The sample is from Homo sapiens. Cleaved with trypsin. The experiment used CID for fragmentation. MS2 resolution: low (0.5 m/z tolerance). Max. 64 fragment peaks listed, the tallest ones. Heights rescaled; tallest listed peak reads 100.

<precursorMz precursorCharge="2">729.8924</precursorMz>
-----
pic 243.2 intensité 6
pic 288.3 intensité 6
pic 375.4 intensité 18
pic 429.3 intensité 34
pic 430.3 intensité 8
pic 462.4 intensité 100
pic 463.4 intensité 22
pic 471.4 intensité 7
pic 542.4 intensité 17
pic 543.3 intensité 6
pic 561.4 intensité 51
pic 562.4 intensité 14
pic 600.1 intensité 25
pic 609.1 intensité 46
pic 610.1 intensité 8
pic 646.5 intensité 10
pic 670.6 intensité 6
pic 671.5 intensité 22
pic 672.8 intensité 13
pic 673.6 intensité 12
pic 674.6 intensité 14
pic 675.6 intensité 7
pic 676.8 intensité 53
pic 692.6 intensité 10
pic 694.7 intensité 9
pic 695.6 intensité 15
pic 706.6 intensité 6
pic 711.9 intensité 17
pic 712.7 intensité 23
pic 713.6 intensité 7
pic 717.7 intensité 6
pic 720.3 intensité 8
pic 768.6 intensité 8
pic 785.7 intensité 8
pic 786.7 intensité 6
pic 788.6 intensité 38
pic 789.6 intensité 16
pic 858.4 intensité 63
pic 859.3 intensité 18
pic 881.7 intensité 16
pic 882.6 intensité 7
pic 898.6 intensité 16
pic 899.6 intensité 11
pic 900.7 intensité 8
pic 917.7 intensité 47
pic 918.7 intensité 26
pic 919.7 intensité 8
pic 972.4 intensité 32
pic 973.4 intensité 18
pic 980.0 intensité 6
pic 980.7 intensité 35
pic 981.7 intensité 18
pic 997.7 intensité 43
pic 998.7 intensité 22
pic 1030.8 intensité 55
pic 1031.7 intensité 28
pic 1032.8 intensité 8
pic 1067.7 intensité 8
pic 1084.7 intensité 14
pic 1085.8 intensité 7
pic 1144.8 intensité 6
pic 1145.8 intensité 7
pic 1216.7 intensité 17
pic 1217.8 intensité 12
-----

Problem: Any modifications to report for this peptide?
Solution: Yes. Reportable: carbamidomethylation on E3.

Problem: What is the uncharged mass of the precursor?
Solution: 1457.770 Da, the result of (m/z minus 1.00728) times 2.

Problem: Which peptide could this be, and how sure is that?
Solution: LEE(cam)LENLVSSLR - 0.90

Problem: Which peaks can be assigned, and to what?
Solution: b2 at 243.2 | y2 at 288.3 | y3 at 375.4 | b3 at 429.3 | b3 M+1 at 430.3 | y4 at 462.4 | y4 M+1 at 463.4 | b4 at 542.4 | b4 M+1 at 543.3 | y5 at 561.4 | y5 M+1 at 562.4 | y10-H2O++ at 600.1 | y10++ at 609.1 | b5 at 671.5 | y6 at 674.6 | y6 M+1 at 675.6 | b6-NH3 at 768.6 | y7 at 788.6 | y7 M+1 at 789.6 | b7-NH3 at 881.7 | b7-NH3 M+1 at 882.6 | b7 at 898.6 | y8 at 917.7 | y8 M+1 at 918.7 | b8 at 997.7 | b8 M+1 at 998.7 | y9 at 1030.8 | y9 M+1 at 1031.7 | b9-NH3 at 1067.7 | b9 at 1084.7 | b9 M+1 at 1085.8 | y10 at 1216.7 | y10 M+1 at 1217.8

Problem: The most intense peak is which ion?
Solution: m/z 462.4 is labelled y4, which refers to the last 4 residues (SSLR), charge 1+.

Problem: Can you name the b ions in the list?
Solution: b2, b3, b4, b5, b7, b8 and b9.

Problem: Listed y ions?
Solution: y2, y3, y4, y5, y6, y7, y8, y9 and y10.